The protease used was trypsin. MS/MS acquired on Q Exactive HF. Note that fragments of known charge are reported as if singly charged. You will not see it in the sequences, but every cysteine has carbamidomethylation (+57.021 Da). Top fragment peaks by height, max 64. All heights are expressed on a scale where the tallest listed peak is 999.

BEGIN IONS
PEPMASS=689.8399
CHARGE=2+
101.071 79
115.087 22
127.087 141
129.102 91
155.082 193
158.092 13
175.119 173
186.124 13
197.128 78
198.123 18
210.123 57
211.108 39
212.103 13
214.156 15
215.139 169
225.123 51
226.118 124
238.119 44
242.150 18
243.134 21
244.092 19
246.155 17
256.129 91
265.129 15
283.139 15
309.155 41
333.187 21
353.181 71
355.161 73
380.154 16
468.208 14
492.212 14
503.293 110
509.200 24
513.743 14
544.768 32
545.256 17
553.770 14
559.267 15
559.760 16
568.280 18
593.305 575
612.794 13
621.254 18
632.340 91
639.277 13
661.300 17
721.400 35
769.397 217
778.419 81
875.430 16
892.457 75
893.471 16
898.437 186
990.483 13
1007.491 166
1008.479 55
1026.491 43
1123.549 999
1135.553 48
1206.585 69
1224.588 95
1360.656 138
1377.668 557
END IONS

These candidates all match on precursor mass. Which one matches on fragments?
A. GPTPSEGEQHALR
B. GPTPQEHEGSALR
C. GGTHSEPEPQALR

B, that is, GPTPQEHEGSALR. Matched b and y ions by option: 9 for A, 12 for B and 1 for C.

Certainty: 99%
Fragment matches:
101.071  Q immonium
127.087  a2
155.082  b2
158.092  y1-NH3
175.119  y1
198.123  internal PQ-CO
226.118  internal PQ
238.119  b3-H2O
256.129  b3
353.181  b4
355.161  internal PQE
503.293  y5
553.770  y10-NH3(2+)
612.794  y11(2+)
632.340  y6
769.397  y7
898.437  y8
1008.479  y9-H2O
1026.491  y9
1123.549  y10
1206.585  y11-H2O
1224.588  y11